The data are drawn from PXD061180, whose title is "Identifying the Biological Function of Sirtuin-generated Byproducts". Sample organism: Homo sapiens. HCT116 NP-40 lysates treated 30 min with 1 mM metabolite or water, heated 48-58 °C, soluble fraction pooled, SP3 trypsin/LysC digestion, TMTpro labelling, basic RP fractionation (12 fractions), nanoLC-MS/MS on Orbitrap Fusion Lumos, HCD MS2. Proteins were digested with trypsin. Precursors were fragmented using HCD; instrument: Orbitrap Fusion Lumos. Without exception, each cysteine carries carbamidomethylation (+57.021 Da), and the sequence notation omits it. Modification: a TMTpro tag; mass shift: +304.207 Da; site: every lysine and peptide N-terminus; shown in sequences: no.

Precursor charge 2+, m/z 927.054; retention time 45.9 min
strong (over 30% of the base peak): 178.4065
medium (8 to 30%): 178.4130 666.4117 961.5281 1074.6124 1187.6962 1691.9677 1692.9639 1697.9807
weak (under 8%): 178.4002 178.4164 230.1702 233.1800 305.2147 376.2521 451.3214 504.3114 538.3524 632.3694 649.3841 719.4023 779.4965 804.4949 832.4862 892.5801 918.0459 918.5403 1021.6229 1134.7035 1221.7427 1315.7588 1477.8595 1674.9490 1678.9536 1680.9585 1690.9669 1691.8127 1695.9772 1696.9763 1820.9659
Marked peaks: y1 (451.3214); y2 (538.3524); y3 (666.4117); y4 (779.4965); y5 (892.5801); y6 (1021.6229); y7 (1134.7035); y8 (1221.7427); y10 (1477.8595); b1 (376.2521); b2 (504.3114); b3 (632.3694); b4 (719.4023); b5 (832.4862); b6 (961.5281); b7 (1074.6124); b8 (1187.6962); b9 (1315.7588); y3-NH3 (649.3841); a5 (804.4949); prec-H2O 2+ (918.0459); prec-NH3 2+ (918.5403); intact tag (305.2147)
Candidates, best first: {"AQQSLELIQSK": 0.99}
Mods: only the fixed ones
Matched intensity: 39%
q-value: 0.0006
Source protein: Kinectin (KTN1, Q86UP2)
Residues: 1286-1296
Neutral mass: 1852.093 Da